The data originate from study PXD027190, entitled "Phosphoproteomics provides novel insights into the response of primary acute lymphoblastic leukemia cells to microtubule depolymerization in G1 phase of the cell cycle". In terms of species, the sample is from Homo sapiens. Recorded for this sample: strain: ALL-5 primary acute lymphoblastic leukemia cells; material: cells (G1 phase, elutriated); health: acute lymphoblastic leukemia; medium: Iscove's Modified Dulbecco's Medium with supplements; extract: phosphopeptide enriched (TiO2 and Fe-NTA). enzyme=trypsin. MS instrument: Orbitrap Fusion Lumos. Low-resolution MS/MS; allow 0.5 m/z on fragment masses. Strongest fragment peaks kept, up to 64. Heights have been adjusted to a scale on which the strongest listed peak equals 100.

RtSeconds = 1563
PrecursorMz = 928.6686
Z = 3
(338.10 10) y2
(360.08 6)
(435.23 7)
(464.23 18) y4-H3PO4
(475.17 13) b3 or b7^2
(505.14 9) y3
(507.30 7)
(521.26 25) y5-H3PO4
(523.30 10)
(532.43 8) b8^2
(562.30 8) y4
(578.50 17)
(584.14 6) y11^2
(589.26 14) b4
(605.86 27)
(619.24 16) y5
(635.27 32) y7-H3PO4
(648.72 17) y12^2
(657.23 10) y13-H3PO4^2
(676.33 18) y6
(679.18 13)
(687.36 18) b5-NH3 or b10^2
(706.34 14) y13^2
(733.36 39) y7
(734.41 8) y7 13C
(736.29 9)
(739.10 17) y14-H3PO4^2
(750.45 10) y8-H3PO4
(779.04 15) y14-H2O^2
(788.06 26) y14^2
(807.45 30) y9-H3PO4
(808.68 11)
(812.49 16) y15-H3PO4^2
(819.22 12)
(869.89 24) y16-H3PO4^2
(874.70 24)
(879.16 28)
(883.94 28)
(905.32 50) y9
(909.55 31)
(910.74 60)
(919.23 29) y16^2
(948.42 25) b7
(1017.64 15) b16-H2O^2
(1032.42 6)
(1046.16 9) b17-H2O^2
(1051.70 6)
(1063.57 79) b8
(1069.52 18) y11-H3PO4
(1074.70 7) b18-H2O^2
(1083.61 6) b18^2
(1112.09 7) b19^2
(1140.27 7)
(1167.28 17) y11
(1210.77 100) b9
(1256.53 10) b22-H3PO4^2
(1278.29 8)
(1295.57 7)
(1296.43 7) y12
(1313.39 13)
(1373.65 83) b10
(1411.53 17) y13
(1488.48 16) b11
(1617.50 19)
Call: [TMT6plex]-GGMNDDEDFYDEDM[Oxidation]GDGGGGS[Phospho]YR, near certain, 99%
PTMs: a TMT 6/10/11-plex tag on the N-terminus, oxidation on M14 and phosphorylation on S21
Monoisotopic mass: 2782.9839 Da
Error: +0.0 ppm
Intensity explained: 72%
Backbone bonds with an ion: 14 of 22
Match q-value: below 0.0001
From protein: Zinc finger CCCH domain-containing protein 4 (ZC3H4, Q9UPT8)
Protein's organism: Homo sapiens
Measured neutral mass: 2782.984 Da